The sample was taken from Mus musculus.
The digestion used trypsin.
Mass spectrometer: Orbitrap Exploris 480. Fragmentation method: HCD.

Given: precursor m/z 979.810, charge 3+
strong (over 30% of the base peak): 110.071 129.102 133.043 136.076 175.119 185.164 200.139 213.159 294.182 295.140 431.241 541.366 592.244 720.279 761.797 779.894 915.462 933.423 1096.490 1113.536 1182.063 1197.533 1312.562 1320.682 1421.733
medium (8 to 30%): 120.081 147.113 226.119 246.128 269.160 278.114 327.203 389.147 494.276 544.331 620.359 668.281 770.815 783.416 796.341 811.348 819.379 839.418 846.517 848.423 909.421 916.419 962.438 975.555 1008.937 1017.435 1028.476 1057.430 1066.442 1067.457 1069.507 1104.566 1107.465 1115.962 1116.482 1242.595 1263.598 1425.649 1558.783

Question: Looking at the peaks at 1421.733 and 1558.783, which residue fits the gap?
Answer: The difference is 137.050, which corresponds to histidine (H), residue mass 137.059.

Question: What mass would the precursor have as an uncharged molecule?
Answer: Result 2936.408 Da; calc: (m/z − 1.00728) × 3.

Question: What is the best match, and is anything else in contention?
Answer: VIAQYHAVMNDHHTSEEELLAIFNR
Conf.: 99%

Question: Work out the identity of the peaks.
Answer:
imm H 110.071
imm F 120.081
imm Y 136.076
y1 175.119
a2 185.164
b2 213.159
y5 620.359
y13 2+ 779.894
b7 783.416
y14-H2O 2+ 839.418
y7 846.517
y14 2+ 848.423
y8 975.555
y17 2+ 1028.476
y18-NH3 2+ 1069.507
y19 2+ 1113.536
y20 2+ 1182.063
b11 1242.595
y21 2+ 1263.598
y11 1320.682
y12 1421.733
y13 1558.783

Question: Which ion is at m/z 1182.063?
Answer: Ion y20 2+ is the peak at m/z 1182.063: the last 20 residues (HAVMNDHHTSEEELLAIFNR), charge 2+.

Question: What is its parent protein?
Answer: Cell growth-regulating nucleolar protein (Lyar, Q08288), residues 345 to 369.